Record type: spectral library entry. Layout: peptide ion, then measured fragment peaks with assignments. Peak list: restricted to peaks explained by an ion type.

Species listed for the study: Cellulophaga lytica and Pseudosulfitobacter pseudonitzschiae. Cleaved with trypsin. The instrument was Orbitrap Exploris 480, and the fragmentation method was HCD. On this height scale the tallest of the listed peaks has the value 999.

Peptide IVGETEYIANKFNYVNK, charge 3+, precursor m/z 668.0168
120.081|143 [immonium F],129.102|250 [y1-18],136.076|131 [immonium Y],147.113|106 [y1],185.165|999 [a2],187.072|128 [internal-GE],213.160|280 [b2],231.098|86 [internal-ET],
261.156|292 [y2],270.109|55 [internal-GET-18],288.118|67 [internal-GET],360.227|87 [y3],394.161|79 [internal-TEY],417.161|83 [internal-GETE],523.285|64 [y4],637.329|85 [y5],
687.364|119 [y11^2+],784.398|115 [y6],802.412|158 [y13^2+],886.443|62 [y15-18^2+],886.932|63 [y15-17^2+],887.443|122 [b8-18],895.444|676 [y15^2+],912.498|65 [y7],
944.976|207 [y16^2+],1026.538|159 [y8],1080.557|88 [y9-17],1097.573|362 [y9],1210.644|218 [y10],1373.713|110 [y11]
Match confidence: secure

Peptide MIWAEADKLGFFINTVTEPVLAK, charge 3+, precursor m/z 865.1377
120.081|533 [immonium F],129.102|191 [y1-18],147.113|222 [y1],159.092|668 [immonium W],201.124|292 [y2-17],217.137|859 [a2],218.150|160 [y2],245.132|307 [b2],
258.123|158 [internal-WA],331.235|194 [y3],427.219|195 [internal-VTEP],431.211|284 [b3],502.250|213 [b4],527.359|654 [y5],656.405|151 [y6],702.336|117 [b6],
757.445|999 [y7],856.516|489 [y8],957.566|400 [y9],1046.582|135 [y19^2+],1054.589|154 [y10-17],1071.605|625 [y10],1073.571|266 [y20-17^2+],1082.090|143 [y20^2+],
1082.583|216 [y20^2+ isotope],1115.556|104 [b10],1166.617|166 [y21-17^2+],1175.132|198 [y21^2+],1175.634|320 [y21^2+ isotope],1184.688|179 [y11],1262.615|204 [b11],1409.689|140 [b12]
Match confidence: probable

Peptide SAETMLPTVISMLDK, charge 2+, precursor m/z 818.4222
102.055|40 [immonium E],104.053|35 [immonium M],129.102|124 [y1-18],131.082|104 [a2],147.114|42 [y1],159.076|149 [b2],213.087|55 [internal-ET-18],231.098|46 [internal-ET],
233.095|64 [internal-TM],244.129|29 [y2-18],262.141|24 [y2],288.119|109 [b3],298.177|38 [internal-PTV],344.125|60 [internal-ETM-18],362.139|31 [internal-ETM],371.156|174 [b4-18],
375.224|33 [y3],389.168|141 [b4],502.196|181 [b5-18],502.280|28 [y9^2+],506.265|41 [y4],520.206|105 [b5],593.296|141 [y5],605.294|26 [a6],
615.279|85 [b6-18],629.332|53 [internal-PTVISM],633.293|50 [b6],706.377|100 [y6],805.447|37 [y7],906.502|30 [y8],985.537|46 [y9-18],1003.550|999 [y9],
1116.634|245 [y10],1247.677|84 [y11],1348.728|76 [y12]
Match confidence: secure

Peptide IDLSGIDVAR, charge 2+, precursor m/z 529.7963
175.119|182 [y1],201.124|298 [a2],211.107|54 [b2-18],229.118|411 [b2],246.156|33 [y2],258.145|35 [internal-LSG],316.152|35 [internal-DLS],342.204|44 [b3],
345.224|153 [y3],373.173|40 [internal-DLSG],429.239|64 [b4],460.252|173 [y4],520.795|49 [precursor-18^2+],573.337|67 [y5],630.357|587 [y6],699.380|40 [y7-18],
717.389|999 [y7],830.479|865 [y8],927.495|88 [y9-18],945.503|630 [y9]
Match confidence: secure

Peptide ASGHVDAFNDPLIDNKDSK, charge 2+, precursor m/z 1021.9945
110.071|78 [immonium H],129.102|56 [y1-18],234.145|105 [y2],294.157|35 [internal-GHV],325.162|223 [a4],349.172|143 [y3],353.157|511 [b4],358.172|39 [internal-DNK],
409.184|37 [internal-GHVD],424.231|238 [a5],434.216|33 [b5-18],452.226|525 [b5],473.200|43 [internal-DNKD],477.268|81 [y4],549.244|39 [b6-18],567.253|393 [b6],
591.311|352 [y5],610.293|75 [a7],620.279|41 [b7-18],638.290|307 [b7],681.396|45 [internal-PLIDNK],688.322|48 [y6-18],689.315|40 [y6-17],706.338|407 [y6],
757.360|50 [a8],785.359|237 [b8],819.422|132 [y7],899.399|116 [b9],905.430|148 [b17^2+],905.926|189 [b17^2+ isotope],914.452|88 [y16^2+],942.960|79 [y17^2+],
943.458|105 [y17^2+ isotope],948.945|40 [b18^2+],949.445|62 [b18^2+ isotope],997.402|70 [b10-17],1011.554|73 [y9-18],1012.556|86 [y9-18 isotope],1012.995|171 [precursor-18^2+],1013.492|392 [precursor-18^2+ isotope],
1014.429|809 [b10],1029.559|999 [y9],1144.588|103 [y10],1224.564|132 [b12],1241.606|35 [y11-17],1258.631|142 [y11],1337.646|137 [b13],1405.696|129 [y12],
1452.670|96 [b14],1476.733|126 [y13],1591.769|213 [y14],1690.840|75 [y15]
Match confidence: secure